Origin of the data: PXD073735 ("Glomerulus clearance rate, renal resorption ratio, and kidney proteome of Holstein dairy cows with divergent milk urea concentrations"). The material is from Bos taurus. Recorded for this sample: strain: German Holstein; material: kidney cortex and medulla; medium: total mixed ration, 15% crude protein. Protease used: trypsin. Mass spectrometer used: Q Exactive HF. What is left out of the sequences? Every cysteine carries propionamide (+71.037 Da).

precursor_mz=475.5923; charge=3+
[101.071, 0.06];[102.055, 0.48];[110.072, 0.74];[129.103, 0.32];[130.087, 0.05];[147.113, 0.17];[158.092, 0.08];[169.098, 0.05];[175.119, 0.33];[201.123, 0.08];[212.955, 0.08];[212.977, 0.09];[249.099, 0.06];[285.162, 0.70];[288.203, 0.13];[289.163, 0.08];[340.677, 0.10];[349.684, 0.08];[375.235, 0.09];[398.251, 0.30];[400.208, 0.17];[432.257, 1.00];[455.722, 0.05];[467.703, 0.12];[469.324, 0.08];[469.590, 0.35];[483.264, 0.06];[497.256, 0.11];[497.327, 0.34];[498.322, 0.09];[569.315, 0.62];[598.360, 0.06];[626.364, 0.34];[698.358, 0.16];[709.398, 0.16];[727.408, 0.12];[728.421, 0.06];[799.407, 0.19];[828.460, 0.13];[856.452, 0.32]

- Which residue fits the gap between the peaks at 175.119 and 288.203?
  Observed difference: 113.084. Matching residue: leucine or isoleucine (L/I). Residue mass: 113.084.

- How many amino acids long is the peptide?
  13 residues long.

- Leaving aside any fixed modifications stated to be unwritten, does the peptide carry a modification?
  No, none to report.

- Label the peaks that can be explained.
  175.12 (y1), 288.20 (y2), 375.24 (y3), 432.26 (y4), 569.32 (y5), 285.16 (y5^2), 698.36 (y6), 349.68 (y6^2), 799.41 (y7), 400.21 (y7^2), 398.25 (b4), 626.36 (b6), 727.41 (b7), 856.45 (b8), 497.26 (b9^2), 158.09 (y1-NH3), 340.68 (y6-H2O^2), 455.72 (y8-H2O^2), 709.40 (b7-H2O), 828.46 (a8), 469.59 (p-H2O^3), 201.12 (internal-SI), 102.06 (Imm-E), 110.07 (Imm-H)

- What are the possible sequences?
  1. RVAAVETEHGSIR (prob. 99%)

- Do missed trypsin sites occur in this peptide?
  1, C-terminal to R1.

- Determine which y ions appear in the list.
  y1, y2, y3, y4, y5, y6 and y7.